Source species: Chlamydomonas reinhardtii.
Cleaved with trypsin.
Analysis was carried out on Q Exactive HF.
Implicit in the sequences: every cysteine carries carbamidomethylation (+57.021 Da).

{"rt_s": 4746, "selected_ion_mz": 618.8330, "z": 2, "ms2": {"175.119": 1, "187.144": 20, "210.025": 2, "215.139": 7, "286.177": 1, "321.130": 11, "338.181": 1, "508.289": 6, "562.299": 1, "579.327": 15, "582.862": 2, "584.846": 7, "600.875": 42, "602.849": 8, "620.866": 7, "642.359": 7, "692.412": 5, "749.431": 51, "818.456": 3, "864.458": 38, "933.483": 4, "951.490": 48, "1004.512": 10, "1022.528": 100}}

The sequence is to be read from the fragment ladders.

The precursor ion at m/z 618.8330 carries charge 2+, so its neutral mass is 1235.651 Da.

Starting from water plus a proton (19.018), the y series reads from the C-terminus:
y1 175.119: +156.101 = R
y2 338.181: +163.062 = Y
y4 508.289: +170.108 = a gap that fits A + V, or G + L/I (order open)
y5 579.327: +71.038 = A
y6 692.412: +113.085 = L/I
y7 749.431: +57.019 = G
y8 864.458: +115.027 = D
y9 951.490: +87.032 = S
y10 1022.528: +71.038 = A
From the last y ion to the whole peptide (MH+): 214.13 = a gap that fits L/I + T (order open)

b fragments, read from the N-terminus, starting with one proton (1.007):
b2 215.139: +214.132 = a gap that fits L/I + T (order open)
b3 286.177: +71.038 = A

These singly charged ions give only part of the sequence: <gap 214.132>ASDGLA<gap 170.108>YR. I and L are not distinguished.

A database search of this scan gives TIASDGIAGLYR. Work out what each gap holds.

The gap of 214.132 is TI, calculated 214.132.
The gap of 170.108 is GL, calculated 170.106.
Peptide mass: 1235.651 Da (calculated).

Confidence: confident
Matched peaks:
1022.528 y10
749.431 y7
951.490 y9
864.458 y8
187.144 a2
579.327 y5
1004.512 y10-H2O
215.139 b2
508.289 y4
692.412 y6
933.483 y9-H2O
175.119 y1
286.177 b3
562.299 y5-NH3
338.181 y2